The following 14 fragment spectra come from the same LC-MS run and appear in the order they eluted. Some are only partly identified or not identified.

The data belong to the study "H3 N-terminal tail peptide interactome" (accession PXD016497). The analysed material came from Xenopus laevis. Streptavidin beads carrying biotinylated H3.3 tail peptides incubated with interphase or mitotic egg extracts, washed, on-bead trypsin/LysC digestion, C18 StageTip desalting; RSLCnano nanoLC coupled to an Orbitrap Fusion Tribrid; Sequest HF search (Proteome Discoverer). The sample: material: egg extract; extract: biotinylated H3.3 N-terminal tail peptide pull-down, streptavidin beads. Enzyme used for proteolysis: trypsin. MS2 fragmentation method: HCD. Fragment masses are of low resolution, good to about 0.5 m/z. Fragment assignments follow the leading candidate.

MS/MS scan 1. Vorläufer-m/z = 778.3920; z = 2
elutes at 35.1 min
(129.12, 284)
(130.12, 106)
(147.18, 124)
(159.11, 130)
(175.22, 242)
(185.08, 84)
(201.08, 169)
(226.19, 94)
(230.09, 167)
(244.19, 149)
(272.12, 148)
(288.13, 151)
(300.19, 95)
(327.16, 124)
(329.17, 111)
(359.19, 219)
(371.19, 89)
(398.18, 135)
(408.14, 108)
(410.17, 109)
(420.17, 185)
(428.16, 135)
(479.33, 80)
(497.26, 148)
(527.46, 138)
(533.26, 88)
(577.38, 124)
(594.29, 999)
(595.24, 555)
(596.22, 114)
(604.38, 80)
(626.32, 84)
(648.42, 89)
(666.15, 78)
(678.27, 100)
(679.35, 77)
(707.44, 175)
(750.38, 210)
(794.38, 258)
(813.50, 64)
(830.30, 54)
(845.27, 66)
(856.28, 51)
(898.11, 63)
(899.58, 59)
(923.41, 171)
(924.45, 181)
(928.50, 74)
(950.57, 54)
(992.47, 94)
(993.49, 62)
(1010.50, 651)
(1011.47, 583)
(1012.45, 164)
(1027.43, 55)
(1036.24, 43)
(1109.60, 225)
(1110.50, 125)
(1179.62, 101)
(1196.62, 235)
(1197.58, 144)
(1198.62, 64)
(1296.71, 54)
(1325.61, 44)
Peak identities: 175.22 is y(1) +R | 272.12 is y(2) +P | 329.17 is y(3) +G | 497.26 is y(5) +PA | 594.29 is y(6) +P | 707.44 is y(7) +L | 794.38 is y(8) +S | 398.18 is y(8)^2 | 923.41 is y(9) +E | 1010.50 is y(10) +S | 1109.60 is y(11) +V | 1196.62 is y(12) +S | 1325.61 is y(13) +E | 159.11 is b(2) +SA | 230.09 is b(3) +A | 359.19 is b(4) +E | 479.33 is y(5)-18 | 577.38 is y(6)-17 | 992.47 is y(10)-18 | 1179.62 is y(12)-17 | 428.16 is b(5)-18 | 830.30 is b(9)-18 | 604.38 is a(7) | 1110.50 is y(11) 13C | 1197.58 is y(12) 13C
Likeliest peptide: SAAESVSESLPPAGPR selected as M+1
Confidence: 99%

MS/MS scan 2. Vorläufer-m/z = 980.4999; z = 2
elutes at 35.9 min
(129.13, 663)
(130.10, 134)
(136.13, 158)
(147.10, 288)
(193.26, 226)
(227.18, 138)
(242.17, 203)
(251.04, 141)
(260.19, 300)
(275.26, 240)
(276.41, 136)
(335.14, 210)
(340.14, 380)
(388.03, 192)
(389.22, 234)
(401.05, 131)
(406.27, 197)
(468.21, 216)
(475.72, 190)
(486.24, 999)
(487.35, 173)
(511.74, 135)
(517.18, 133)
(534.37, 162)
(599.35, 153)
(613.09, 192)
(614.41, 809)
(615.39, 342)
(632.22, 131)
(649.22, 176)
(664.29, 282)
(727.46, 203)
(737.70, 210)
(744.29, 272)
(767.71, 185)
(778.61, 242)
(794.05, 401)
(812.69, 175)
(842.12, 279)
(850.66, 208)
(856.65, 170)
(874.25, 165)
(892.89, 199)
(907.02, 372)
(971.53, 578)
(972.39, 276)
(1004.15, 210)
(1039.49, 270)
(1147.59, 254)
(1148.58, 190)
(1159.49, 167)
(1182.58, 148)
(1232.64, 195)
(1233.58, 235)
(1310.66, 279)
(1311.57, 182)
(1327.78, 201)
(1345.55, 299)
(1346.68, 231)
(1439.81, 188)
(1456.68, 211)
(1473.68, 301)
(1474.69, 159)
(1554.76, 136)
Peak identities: 147.10 is y(1) +K | 260.19 is y(2) +L | 389.22 is y(3) +E | 486.24 is y(4) +P | 599.35 is y(5) +L | 727.46 is y(6) +K | 1182.58 is y(9) +YYE | 534.37 is b(5) | 1232.64 is b(10) | 1473.68 is b(12) +KL | 129.13 is y(1)-18 | 242.17 is y(2)-18 | 468.21 is y(4)-18 | 517.18 is b(5)-17 | 1456.68 is b(12)-17 | 907.02 is b(15)^2 or y(15)-18^2 | 136.13 is imm. Y | 487.35 is y(4) 13C | 1474.69 is b(12) 13C
Likeliest peptide: KGYNANEYYEKLPELK selected as M+1
Confidence: 80%
Close rivals: GYNANEYYEKLPELKK selected as M+1, probability 10%
The evidence is split between these peptides.

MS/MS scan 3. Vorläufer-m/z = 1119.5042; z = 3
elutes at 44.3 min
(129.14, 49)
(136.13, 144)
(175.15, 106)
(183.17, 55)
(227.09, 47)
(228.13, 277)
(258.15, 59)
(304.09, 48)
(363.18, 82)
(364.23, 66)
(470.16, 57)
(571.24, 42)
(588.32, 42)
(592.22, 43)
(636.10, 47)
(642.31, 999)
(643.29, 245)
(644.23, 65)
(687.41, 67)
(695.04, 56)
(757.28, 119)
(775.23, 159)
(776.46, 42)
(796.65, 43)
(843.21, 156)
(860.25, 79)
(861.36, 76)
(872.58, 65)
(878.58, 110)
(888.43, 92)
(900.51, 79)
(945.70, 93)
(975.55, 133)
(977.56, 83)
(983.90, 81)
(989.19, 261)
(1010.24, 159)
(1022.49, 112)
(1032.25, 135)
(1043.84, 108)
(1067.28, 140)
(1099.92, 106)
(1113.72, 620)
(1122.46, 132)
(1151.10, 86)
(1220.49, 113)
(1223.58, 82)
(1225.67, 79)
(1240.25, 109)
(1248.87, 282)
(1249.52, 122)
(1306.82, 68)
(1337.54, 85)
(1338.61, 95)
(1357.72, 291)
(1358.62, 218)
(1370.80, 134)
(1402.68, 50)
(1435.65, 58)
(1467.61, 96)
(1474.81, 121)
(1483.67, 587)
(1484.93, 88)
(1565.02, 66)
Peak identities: 175.15 is y(1) +R | 304.09 is y(2) +E | 642.31 is y(5) +PQL | 757.28 is y(6) +D | 888.43 is y(7) +M | 975.55 is y(8) +S | 1122.46 is y(9) +F | 1223.58 is y(10) +T | 1338.61 is y(11) +N[Deamidated] | 1467.61 is y(12) +E | 1248.87 is y(20)^2 | 1306.82 is y(21)^2 +D | 1370.80 is y(22)^2 +K | 1483.67 is y(24)^2 +PE | 1565.02 is y(25)^2 +Y | 1043.84 is y(25)^3 | 129.14 is b(2) +AG | 228.13 is b(3) +V | 860.25 is b(8) | 1402.68 is b(12) | 945.70 is b(16)^2 | 1010.24 is b(17)^2 +E | 1067.28 is b(18)^2 +N[Deamidated] | 1240.25 is y(20)-18^2 | 1474.81 is y(24)-18^2 | 470.16 is b(5)-18 | 872.58 is b(15)-18^2 | 363.18 is a(4) | 1113.72 is precursor-18^3 | 136.13 is imm. Y | 643.29 is y(5) 13C
Likeliest peptide: AGVYPEKDQREEEETQEN[Deamidated]TFSMDPQLER
Confidence: 80%
Close rivals: AGVYPEKDQREEEETQ[Deamidated]ENTFSMDPQLER, probability 10%
The peaks do not settle the modification site.

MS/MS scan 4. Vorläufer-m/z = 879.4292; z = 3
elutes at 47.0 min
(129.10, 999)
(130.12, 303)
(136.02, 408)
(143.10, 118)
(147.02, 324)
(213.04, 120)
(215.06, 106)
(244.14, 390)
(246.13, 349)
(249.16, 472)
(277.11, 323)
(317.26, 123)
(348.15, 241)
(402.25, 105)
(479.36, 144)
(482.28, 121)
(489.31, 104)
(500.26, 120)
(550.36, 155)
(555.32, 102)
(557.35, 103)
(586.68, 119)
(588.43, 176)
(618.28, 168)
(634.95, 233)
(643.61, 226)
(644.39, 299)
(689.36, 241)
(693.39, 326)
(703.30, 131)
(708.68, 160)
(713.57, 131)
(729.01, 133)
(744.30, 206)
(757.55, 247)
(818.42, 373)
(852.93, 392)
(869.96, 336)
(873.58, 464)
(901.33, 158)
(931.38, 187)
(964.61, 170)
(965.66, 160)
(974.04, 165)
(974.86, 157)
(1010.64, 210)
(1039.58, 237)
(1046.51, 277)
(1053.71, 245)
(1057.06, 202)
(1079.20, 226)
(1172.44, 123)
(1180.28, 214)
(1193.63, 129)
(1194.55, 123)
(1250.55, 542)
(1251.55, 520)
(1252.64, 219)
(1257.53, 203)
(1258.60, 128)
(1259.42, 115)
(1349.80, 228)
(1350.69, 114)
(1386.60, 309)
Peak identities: 147.02 is y(1) +K | 246.13 is y(2) +V | 317.26 is y(3) +A | 489.31 is y(5) +TA | 618.28 is y(6) +E | 689.36 is y(7) +A | 818.42 is y(8) +E | 931.38 is y(9) +I | 1046.51 is y(10) +D | 1193.63 is y(11) +F | 1250.55 is y(12) +G | 1349.80 is y(13) +V | 1010.64 is y(19)^2 | 1079.20 is y(20)^2 +H | 1180.28 is y(22)^2 +AM | 277.11 is b(2) +LY | 348.15 is b(3) +A | 744.30 is b(6) +MHQ | 1172.44 is b(10) | 586.68 is b(10)^2 | 693.39 is b(12)^2 +NV | 852.93 is b(15)^2 +GFD | 974.04 is b(17)^2 +IE | 129.10 is y(1)-18 | 249.16 is a(2) | 136.02 is imm. Y | 1251.55 is y(12) 13C | 1350.69 is y(13) 13C
Likeliest peptide: LYAMHQEGNKNVGFDIEAETAAVK selected as M+1
Confidence: 80%
Close rivals: LYAMHQEGNKN[Deamidated]VGFDIEAETAAVK, probability 5%
Either deamidation, or the instrument picked a heavier isotope.

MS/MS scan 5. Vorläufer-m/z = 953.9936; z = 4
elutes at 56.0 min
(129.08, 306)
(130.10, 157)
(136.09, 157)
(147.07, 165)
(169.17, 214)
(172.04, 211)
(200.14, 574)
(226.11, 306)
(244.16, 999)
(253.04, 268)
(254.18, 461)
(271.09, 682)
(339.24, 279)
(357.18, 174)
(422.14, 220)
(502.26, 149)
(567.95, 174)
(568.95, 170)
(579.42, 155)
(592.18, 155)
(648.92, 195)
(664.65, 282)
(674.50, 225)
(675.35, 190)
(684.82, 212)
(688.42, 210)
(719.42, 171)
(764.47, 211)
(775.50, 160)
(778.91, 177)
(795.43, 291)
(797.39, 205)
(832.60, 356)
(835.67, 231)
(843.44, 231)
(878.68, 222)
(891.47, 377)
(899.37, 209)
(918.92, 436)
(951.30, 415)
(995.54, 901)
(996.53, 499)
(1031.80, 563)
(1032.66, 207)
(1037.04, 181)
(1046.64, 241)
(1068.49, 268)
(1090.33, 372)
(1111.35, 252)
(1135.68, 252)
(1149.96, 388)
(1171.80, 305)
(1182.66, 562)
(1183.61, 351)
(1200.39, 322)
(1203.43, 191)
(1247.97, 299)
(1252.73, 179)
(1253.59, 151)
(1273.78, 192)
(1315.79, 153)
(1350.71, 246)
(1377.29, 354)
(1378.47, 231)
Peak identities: none made
Likeliest peptide: unidentified

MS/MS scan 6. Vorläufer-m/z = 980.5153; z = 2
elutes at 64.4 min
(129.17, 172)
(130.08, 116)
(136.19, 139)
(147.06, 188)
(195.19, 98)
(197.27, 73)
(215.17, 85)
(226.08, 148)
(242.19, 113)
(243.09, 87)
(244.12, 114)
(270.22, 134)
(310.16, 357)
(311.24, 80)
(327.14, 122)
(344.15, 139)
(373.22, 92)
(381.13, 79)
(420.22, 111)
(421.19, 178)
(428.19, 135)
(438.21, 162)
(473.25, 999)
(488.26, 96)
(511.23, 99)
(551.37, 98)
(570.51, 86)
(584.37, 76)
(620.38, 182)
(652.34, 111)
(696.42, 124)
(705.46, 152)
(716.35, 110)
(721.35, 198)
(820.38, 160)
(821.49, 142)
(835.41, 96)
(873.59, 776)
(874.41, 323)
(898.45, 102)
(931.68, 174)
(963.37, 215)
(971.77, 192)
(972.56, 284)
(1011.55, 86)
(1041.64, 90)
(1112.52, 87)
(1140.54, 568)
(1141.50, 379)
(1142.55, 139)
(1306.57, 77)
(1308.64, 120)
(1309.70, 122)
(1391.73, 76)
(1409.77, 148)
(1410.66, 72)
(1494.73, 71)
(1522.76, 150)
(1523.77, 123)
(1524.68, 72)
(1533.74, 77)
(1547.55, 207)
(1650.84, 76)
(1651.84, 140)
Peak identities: 147.06 is y(1) +K | 310.16 is y(2) +Y | 438.21 is y(3) +Q | 551.37 is y(4) +L | 652.34 is y(5) +T | 820.38 is y(7) +PA | 873.59 is y(15)^2 | 215.17 is b(2) +VN[Deamidated] | 428.19 is b(4) +GR | 898.45 is b(8) | 1011.55 is b(9) +I | 1140.54 is b(10) +E | 1308.64 is b(12) +PA | 1409.77 is b(13) +T | 1522.76 is b(14) +L | 1650.84 is b(15) +Q | 129.17 is y(1)-18 | 420.22 is y(3)-18 | 421.19 is y(3)-17 | 197.27 is b(2)-18 | 620.38 is b(6)-18 | 1391.73 is b(13)-18 | 244.12 is a(3) | 1112.52 is a(10) | 1494.73 is a(14) | 705.46 is b(13)^2 or y(6)-18 | 971.77 is precursor-18^2 | 136.19 is imm. Y | 1141.50 is b(10) 13C | 1309.70 is b(12) 13C | 1410.66 is b(13) 13C | 1523.77 is b(14) 13C
Likeliest peptide: VN[Deamidated]GRPLEMIEPATLQYK
Confidence: 98%

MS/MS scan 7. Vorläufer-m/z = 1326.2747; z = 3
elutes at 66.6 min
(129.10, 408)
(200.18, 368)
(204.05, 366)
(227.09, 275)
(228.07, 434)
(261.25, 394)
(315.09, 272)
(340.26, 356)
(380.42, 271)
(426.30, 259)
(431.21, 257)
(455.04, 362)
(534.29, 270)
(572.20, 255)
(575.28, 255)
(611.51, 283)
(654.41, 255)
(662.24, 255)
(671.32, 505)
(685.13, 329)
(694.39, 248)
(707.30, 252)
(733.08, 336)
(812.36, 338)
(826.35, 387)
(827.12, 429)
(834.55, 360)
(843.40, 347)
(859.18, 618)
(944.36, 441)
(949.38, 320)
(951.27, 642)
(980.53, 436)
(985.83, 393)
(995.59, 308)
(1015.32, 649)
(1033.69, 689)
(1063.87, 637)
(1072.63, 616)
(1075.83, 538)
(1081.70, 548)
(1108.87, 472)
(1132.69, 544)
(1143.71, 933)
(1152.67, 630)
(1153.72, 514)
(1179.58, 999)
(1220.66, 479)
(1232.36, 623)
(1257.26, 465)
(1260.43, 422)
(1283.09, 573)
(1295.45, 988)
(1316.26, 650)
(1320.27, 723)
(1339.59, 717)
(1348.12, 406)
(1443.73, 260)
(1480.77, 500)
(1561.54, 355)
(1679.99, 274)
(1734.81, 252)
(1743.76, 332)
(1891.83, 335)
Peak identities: 204.05 is y(2) +AN | 575.28 is y(5) +KNE | 662.24 is y(6) +S | 733.08 is y(7) +A | 1295.45 is y(12) | 1283.09 is y(23)^2 | 1339.59 is y(24)^2 +I | 228.07 is b(2) +QV | 671.32 is b(6) | 1015.32 is b(18)^2 | 1072.63 is b(19)^2 +D | 315.09 is y(3)-18 | 654.41 is b(6)-17 | 200.18 is a(2) | 1320.27 is precursor-18^3
Likeliest peptide: QVLDSKASKPEDIEEEDDDVPELVGNFDEASKNEAN selected as M+1
Confidence: 85%

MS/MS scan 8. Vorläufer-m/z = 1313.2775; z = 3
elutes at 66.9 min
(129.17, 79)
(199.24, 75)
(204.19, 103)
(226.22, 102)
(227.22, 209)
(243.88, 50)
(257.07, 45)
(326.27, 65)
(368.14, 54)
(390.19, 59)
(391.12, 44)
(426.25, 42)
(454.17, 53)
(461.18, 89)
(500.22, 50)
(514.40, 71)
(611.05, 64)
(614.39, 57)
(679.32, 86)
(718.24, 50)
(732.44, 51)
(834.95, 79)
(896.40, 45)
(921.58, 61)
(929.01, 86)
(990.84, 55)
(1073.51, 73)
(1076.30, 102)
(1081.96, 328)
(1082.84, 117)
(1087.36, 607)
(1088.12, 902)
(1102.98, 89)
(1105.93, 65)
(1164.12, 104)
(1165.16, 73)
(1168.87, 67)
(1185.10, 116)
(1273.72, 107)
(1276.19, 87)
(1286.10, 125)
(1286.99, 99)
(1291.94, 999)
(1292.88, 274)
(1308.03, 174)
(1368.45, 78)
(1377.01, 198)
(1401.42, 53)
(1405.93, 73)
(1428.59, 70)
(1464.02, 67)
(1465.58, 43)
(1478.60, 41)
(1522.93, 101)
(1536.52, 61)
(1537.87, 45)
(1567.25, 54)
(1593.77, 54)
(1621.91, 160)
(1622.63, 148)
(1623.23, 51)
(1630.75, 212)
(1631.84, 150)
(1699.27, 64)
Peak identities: 204.19 is y(2) +GK | 390.19 is y(4) +GE | 461.18 is y(5) +A | 611.05 is y(11)^2 | 732.44 is y(13)^2 +QD | 896.40 is y(16)^2 +QAE | 1102.98 is y(20)^2 | 1630.75 is y(29)^2 | 1087.36 is y(29)^3 | 227.22 is b(2) +LL | 326.27 is b(3) +V | 679.32 is b(6) +SMC[Dioxidation] | 1593.77 is b(28)^2 | 129.17 is y(1)-18 | 199.24 is a(2)
Likeliest peptide: LLVSMC[Dioxidation]QGNRDENQNVNAQQAEQDAQRLYQAGEGK
Confidence: 25%
Close rivals: LLVSM[Dioxidation]CQGNRDENQNVNAQQAEQDAQRLYQAGEGK, probability 15%
The peaks do not settle the modification site.

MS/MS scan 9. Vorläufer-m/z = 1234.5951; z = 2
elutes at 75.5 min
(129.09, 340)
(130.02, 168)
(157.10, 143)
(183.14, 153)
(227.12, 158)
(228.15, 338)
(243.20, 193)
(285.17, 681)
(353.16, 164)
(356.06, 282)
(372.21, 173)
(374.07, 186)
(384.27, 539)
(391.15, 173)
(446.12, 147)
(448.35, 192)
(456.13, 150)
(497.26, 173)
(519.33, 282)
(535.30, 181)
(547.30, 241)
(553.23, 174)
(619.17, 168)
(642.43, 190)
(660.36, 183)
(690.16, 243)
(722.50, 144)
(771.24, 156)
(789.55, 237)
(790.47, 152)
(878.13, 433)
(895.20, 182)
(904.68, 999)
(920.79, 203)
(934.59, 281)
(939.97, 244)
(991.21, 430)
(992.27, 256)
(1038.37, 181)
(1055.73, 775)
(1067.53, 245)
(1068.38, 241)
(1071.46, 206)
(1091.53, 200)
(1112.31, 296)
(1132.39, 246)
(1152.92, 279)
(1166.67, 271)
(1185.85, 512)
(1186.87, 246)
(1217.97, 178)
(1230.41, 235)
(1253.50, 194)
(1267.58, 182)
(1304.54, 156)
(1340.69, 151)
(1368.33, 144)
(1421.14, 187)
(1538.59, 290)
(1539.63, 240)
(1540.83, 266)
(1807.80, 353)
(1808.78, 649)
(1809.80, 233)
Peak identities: 553.23 is y(4) | 789.55 is y(6) +VH | 1067.53 is y(8) +YD | 1253.50 is y(9) +W | 1538.59 is y(12) +GEV | 1807.80 is y(15) +PGD | 904.68 is y(15)^2 | 157.10 is b(2) +GV | 285.17 is b(3) +Q | 384.27 is b(4) +V | 547.30 is b(5) +Y | 660.36 is b(6) +L | 535.30 is y(4)-18 | 642.43 is b(6)-18 | 129.09 is a(2) | 519.33 is a(5) | 790.47 is y(6) 13C | 1539.63 is y(12) 13C
Likeliest peptide: GVQVYLPGDGEVWYDVHSYQR selected as M+1
Confidence: 99%

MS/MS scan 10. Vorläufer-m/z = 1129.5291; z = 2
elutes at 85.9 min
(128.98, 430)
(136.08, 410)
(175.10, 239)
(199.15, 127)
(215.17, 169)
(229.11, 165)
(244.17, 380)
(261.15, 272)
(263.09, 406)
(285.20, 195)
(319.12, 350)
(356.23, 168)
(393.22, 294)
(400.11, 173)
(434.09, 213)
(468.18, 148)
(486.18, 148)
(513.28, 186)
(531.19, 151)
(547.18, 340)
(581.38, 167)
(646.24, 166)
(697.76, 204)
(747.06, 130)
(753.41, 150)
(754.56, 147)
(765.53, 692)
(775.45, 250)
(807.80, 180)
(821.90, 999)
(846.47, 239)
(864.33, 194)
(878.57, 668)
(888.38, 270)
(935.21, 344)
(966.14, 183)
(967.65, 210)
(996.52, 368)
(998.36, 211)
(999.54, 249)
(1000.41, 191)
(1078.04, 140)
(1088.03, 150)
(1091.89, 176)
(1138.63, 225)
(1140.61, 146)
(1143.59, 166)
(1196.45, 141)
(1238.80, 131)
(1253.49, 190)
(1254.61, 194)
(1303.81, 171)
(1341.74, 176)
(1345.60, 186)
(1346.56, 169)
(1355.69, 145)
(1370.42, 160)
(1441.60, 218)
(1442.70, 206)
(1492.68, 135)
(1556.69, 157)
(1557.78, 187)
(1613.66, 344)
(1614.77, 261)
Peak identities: 175.10 is y(1) +R | 319.12 is y(3) +GS | 434.09 is y(4) +D | 547.18 is y(5) +L | 646.24 is y(6) +V | 775.45 is y(7) +E | 888.38 is y(8) +I | 1138.63 is y(10) +SY | 1253.49 is y(11) +D | 1441.60 is y(13) +ST | 1556.69 is y(14) +D | 1613.66 is y(15) +G | 807.80 is y(15)^2 | 864.33 is y(16)^2 +L | 229.11 is b(2) +ID | 531.19 is b(5) +TNS | 513.28 is b(5)-18 | 136.08 is imm. Y | 1442.70 is y(13) 13C | 1557.78 is y(14) 13C | 1614.77 is y(15) 13C
Likeliest peptide: IDTNSLGDSTDSYIEVLDGSR selected as M+1
Confidence: 99%

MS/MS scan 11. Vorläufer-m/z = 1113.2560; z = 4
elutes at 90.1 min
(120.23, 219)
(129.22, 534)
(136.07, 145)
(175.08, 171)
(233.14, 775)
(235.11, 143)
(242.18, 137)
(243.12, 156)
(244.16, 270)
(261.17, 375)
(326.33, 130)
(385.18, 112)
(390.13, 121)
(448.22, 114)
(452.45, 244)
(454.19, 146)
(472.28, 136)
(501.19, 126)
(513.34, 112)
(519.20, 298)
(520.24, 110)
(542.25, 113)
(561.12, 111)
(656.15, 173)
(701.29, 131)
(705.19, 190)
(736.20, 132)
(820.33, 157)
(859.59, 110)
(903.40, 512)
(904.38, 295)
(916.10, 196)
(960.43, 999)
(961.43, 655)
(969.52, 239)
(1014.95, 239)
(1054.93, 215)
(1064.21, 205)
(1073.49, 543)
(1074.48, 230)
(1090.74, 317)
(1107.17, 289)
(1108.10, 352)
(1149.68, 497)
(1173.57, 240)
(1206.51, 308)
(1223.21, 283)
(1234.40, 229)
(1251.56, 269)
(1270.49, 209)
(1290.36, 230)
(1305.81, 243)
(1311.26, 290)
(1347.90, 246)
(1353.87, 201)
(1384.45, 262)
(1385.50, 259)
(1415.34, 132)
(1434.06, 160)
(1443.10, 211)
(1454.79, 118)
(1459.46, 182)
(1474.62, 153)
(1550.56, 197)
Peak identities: 175.08 is y(1) +R | 448.22 is y(4) +GSE | 705.19 is y(6) +WA | 903.40 is y(8) +PT | 452.45 is y(8)^2 | 960.43 is y(9) +G | 1073.49 is y(10) +L | 261.17 is b(2) +FL | 390.13 is b(3) +E | 820.33 is b(7) | 243.12 is b(2)-18 | 1454.79 is b(26)-18^2 | 233.14 is a(2) | 501.19 is b(4)-18 or y(5)-18 | 519.20 is y(5) or b(4) | 1550.56 is y(28)^2 or b(14)-17 | 1108.10 is precursor-18^4 | 904.38 is y(8) 13C | 961.43 is y(9) 13C | 1074.48 is y(10) 13C
Likeliest peptide: FLEEDDALDGDEAFEEEDIKKDDGISFSSQLGPTWAGSER selected as M+2
Confidence: 90%

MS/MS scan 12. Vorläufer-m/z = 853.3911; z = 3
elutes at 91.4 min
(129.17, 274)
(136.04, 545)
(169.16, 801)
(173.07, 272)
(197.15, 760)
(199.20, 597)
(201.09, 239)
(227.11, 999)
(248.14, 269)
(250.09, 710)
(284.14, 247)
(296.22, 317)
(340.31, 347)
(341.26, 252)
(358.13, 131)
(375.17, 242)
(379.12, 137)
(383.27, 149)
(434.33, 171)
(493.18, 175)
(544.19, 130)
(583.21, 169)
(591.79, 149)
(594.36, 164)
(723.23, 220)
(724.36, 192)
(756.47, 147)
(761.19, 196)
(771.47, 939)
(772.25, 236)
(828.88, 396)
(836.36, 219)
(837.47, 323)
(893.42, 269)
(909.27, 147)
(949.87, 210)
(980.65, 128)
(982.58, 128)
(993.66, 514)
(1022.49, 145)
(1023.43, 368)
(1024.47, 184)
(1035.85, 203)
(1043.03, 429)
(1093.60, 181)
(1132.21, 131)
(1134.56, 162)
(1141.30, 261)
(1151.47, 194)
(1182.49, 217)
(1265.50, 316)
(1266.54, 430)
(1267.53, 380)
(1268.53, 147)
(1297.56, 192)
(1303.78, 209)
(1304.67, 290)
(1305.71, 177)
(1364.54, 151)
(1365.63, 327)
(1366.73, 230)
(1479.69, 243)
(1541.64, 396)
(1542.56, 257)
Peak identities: 248.14 is y(2) +TK | 434.33 is y(3) +W | 1182.49 is y(9) | 591.79 is y(9)^2 | 1297.56 is y(10) +D | 1541.64 is y(12) +PF | 771.47 is y(12)^2 | 828.88 is y(13)^2 +D | 893.42 is y(14)^2 +E | 949.87 is y(15)^2 +I | 993.66 is y(16)^2 +S | 1043.03 is y(17)^2 +V | 1141.30 is y(19)^2 +PV | 761.19 is y(19)^3 | 375.17 is b(3) +NYP | 129.17 is y(1)-18 | 1132.21 is y(19)-18^2 | 358.13 is b(3)-17 | 756.47 is b(7)-17 | 250.09 is a(2) | 136.04 is imm. Y | 1542.56 is y(12) 13C
Likeliest peptide: NYPVVSIEDPFDQD[Dehydrated]HWEAWTK
Confidence: 50%
Close rivals: NYPVVSIEDPFDQDHWE[Dehydrated]AWTK, probability 35%
The peaks do not settle the modification site.

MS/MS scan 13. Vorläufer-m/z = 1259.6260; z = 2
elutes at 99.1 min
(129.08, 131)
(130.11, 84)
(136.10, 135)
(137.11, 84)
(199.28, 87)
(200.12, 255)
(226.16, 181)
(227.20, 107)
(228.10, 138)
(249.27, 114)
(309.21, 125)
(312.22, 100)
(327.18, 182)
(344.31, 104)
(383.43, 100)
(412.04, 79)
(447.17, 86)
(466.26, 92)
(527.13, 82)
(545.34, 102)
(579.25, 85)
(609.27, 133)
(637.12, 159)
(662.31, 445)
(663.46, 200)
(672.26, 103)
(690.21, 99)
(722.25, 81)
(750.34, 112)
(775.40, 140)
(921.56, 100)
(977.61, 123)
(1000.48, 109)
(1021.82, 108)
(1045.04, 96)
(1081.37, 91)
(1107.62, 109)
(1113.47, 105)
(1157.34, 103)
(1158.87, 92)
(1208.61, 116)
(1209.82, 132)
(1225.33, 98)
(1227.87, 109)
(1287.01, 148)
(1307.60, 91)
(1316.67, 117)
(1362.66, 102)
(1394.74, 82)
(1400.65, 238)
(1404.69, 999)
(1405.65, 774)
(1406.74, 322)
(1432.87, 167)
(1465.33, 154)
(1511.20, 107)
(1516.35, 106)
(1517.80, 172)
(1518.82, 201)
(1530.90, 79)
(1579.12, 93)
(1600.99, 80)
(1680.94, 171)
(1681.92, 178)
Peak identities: 466.26 is y(3) +YQR | 662.31 is y(5) +PV | 775.40 is y(6) +I | 1107.62 is y(9) +MNS | 1208.61 is y(10) +T | 1307.60 is y(11) +V | 1404.69 is y(12) +P | 1517.80 is y(13) +L | 1680.94 is y(14) +Y | 690.21 is b(6) | 1000.48 is b(8) +FY | 1113.47 is b(9) +L | 672.26 is b(6)-18 | 663.46 is y(5) 13C | 1405.65 is y(12) 13C | 1518.82 is y(13) 13C | 1681.92 is y(14) 13C
Likeliest peptide: YEAPQTFYLPVTMNSIPVYQR selected as M+1
Confidence: 98%

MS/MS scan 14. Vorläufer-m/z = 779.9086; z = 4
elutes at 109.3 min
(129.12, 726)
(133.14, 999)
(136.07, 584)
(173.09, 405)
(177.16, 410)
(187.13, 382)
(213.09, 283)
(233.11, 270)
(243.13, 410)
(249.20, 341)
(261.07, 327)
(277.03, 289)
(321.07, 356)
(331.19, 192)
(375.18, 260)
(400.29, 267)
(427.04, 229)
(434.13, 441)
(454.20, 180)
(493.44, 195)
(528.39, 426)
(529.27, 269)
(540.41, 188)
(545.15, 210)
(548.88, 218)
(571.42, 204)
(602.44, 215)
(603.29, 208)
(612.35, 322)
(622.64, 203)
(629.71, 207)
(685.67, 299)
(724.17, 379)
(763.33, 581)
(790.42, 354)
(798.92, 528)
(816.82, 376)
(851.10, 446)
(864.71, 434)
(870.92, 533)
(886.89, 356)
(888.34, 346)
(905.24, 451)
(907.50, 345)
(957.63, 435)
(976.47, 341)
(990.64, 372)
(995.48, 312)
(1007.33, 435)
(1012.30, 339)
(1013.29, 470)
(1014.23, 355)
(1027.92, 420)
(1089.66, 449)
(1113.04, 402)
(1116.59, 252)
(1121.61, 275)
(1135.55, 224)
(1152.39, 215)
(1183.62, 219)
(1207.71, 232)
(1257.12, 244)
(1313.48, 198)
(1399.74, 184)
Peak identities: 400.29 is y(4) | 528.39 is y(5) +K | 790.42 is y(7) +FD | 905.24 is y(8) +D | 976.47 is y(9) +A | 1089.66 is y(10) +I | 886.89 is y(16)^2 | 1012.30 is y(18)^2 +IH | 1183.62 is y(21)^2 +EDV | 870.92 is y(23)^3 +ED | 277.03 is b(2) +YL | 864.71 is b(15)^2 | 957.63 is b(16)^2 +W | 249.20 is a(2) | 136.07 is imm. Y
Likeliest peptide: YLTKEDEDVIHAVTIWIIADFDKPAGR selected as M+1
Confidence: 99%